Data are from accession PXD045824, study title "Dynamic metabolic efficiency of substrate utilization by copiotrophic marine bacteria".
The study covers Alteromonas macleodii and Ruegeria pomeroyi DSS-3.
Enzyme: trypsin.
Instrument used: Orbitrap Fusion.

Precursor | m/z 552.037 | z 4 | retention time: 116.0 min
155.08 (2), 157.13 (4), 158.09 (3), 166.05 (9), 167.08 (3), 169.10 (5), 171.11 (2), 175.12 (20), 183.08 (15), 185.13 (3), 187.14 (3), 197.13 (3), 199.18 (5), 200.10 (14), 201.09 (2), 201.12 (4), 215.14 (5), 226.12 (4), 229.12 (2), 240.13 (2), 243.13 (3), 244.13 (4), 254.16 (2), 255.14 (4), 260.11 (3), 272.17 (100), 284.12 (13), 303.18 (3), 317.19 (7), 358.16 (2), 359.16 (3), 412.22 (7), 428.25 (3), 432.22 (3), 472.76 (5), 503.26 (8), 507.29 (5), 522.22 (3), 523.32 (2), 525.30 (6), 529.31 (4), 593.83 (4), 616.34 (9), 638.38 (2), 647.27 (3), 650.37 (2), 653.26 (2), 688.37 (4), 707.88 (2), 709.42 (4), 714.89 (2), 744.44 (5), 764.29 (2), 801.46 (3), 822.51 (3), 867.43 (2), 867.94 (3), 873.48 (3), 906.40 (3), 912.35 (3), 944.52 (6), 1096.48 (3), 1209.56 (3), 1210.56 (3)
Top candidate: MKPADFTDLEIAEKLADAAR (high)
Modifications: none | Chemical formula: C96H157N25O32S | Intensity explained: 29% | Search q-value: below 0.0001 | Protein: Histidinol-phosphatase (SPO2958, Q5LP90) | Location: 1-20 | Species: Ruegeria pomeroyi | Order not shown by the fragments: M1-T7
Peaks accounted for: 175.12 y1, 317.19 y3, 432.22 y4, 503.26 y5, 616.34 y6, 744.44 y7, 873.48 y8, 944.52 y9, 472.76 y9²⁺, 529.31 y10²⁺, 593.83 y11²⁺, 650.37 y12²⁺, 707.88 y13²⁺, 906.40 b8, 158.09 y1-NH3, 284.12 int. PAD, 358.16 int. DLE, 412.22 int. KPAD, 647.27 int. PADFTD